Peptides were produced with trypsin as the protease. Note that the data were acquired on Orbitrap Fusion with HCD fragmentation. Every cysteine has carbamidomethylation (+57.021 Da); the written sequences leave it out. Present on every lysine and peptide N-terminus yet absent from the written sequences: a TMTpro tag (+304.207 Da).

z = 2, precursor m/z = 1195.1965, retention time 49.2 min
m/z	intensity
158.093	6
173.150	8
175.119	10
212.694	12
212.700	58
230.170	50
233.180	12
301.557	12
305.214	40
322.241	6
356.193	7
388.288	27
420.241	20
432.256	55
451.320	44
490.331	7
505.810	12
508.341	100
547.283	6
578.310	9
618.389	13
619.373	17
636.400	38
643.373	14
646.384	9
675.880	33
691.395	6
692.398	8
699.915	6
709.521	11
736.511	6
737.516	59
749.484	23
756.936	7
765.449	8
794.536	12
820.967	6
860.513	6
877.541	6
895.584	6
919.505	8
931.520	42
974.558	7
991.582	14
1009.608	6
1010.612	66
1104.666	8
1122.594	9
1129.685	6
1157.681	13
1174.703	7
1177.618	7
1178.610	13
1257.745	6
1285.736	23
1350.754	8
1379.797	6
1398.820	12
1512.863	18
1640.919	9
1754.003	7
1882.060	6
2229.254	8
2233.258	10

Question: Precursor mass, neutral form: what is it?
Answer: 2388.378 Da, the result of (m/z minus 1.00728) times 2.

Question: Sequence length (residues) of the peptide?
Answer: A total of 13 residues.

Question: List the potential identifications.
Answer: {"KGTDFQLNQLQGK": "90%"}

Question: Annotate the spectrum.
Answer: 451.320: y1, 508.341: y2, 636.400: y3, 749.484: y4, 877.541: y5, 991.582: y6, 1104.666: y7, 1379.797: y9, 737.516: b1, 794.536: b2, 895.584: b3, 1010.612: b4, 1157.681: b5, 1285.736: b6, 643.373: b6++, 1398.820: b7, 699.915: b7++, 1512.863: b8, 756.936: b8++, 1640.919: b9, 820.967: b9++, 1754.003: b10, 1882.060: b11, 490.331: y2-H2O, 618.389: y3-H2O, 619.373: y3-NH3, 860.513: y5-NH3, 974.558: y6-NH3, 691.395: b7-NH3++, 709.521: a1, 1129.685: a5, 1257.745: a6, 356.193: internal-QLN, 305.214: intact tag

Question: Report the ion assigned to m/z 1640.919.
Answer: Identity of m/z 1640.919: b9 - the first 9 residues (KGTDFQLNQ), charge 1+.